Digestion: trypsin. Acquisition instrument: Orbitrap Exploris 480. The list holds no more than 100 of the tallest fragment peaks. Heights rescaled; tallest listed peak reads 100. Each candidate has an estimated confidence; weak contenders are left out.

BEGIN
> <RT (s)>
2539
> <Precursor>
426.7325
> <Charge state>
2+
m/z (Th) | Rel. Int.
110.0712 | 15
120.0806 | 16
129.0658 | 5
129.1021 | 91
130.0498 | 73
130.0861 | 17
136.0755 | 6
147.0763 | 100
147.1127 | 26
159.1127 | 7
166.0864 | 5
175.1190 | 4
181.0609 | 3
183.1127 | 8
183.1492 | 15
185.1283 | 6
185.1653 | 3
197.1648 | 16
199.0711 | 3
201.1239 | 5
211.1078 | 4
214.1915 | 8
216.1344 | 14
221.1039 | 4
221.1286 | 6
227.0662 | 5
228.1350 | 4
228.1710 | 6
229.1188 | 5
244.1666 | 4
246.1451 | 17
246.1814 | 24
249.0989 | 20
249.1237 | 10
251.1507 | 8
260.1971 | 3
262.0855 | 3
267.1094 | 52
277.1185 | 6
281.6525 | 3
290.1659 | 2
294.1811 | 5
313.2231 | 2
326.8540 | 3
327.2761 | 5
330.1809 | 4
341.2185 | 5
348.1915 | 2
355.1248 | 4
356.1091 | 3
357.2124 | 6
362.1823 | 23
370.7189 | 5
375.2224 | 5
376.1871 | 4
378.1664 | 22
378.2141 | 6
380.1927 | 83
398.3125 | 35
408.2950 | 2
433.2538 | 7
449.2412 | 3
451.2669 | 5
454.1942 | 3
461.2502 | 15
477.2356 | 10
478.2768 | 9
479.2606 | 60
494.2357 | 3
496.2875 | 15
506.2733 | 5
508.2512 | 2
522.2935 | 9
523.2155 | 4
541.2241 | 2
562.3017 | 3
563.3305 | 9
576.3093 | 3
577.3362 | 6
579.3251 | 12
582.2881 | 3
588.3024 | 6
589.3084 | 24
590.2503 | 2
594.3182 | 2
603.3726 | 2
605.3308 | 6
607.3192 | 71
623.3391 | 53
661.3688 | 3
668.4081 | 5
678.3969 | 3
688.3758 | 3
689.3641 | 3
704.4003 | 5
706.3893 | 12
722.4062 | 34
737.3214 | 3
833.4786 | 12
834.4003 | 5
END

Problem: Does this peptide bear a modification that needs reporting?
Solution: No, there is none to report.

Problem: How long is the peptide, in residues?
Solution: 7 amino acid residues.

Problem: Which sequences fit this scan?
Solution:
1. EHLVQVQ [probable, 95%]

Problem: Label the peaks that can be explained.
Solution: imm H at 110.0712, y1-H2O at 129.0658, y1-NH3 at 130.0498, y1 at 147.0763, y2-H2O at 228.1350, y2-NH3 at 229.1188, y2 at 246.1451, b2-H2O at 249.0989, int HL at 251.1507, b2 at 267.1094, int LVQ at 341.2185, b3-H2O at 362.1823, b3 at 380.1927, a4 at 451.2669, b4-H2O at 461.2502, int HLVQ at 478.2768, b4 at 479.2606, a5 at 579.3251, b5-H2O at 589.3084, b5 at 607.3192, a6 at 678.3969, b6-H2O at 688.3758, b6-NH3 at 689.3641, b6 at 706.3893

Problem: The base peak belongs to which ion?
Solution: The peak at m/z 147.0763 is assigned to y1, which represents the last residue (Q), charge 1+.

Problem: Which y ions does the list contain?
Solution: y1 and y2.

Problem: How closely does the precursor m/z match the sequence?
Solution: The m/z calculates to 426.7323, so the error is +0.4 ppm.